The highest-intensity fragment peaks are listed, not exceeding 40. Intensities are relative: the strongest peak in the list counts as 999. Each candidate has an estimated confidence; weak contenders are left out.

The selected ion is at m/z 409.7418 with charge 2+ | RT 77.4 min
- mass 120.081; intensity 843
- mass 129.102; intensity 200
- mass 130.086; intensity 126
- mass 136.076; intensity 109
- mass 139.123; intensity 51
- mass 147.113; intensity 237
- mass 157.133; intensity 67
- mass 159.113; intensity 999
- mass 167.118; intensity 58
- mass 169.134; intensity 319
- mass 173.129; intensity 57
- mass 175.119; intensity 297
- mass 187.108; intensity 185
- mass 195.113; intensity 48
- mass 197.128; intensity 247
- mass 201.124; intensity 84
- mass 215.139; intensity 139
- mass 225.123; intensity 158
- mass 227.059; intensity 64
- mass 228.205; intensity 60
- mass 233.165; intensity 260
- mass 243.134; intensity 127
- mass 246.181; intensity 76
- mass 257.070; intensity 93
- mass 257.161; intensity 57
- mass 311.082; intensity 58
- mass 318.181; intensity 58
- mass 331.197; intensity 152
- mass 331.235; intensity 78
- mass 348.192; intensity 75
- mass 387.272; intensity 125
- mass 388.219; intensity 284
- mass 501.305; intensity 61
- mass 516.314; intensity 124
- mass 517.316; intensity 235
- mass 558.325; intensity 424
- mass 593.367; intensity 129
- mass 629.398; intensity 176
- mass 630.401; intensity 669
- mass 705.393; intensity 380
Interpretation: IFGLGPSK, confident
Monoisotopic mass: 817.4698 Da; Matched intensity: 38%; Bonds covered: 6 of 7; Taxon: Homo sapiens; Neutral mass: 817.469 Da; Order not fixed by the main ion series: P6-S7
Annotated peaks:
y1 147.11
y3 331.20
y4 388.22
y5 501.31
y6 558.33
y7 705.39
b3 318.18
y1-H2O 129.10
y1-NH3 130.09
a2 233.17
imm. F 120.08

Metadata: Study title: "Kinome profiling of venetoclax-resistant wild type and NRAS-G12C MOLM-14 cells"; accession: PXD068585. The specimen is from Homo sapiens. Digest: trypsin. The instrument in this experiment was Q Exactive HF; ions were fragmented by HCD.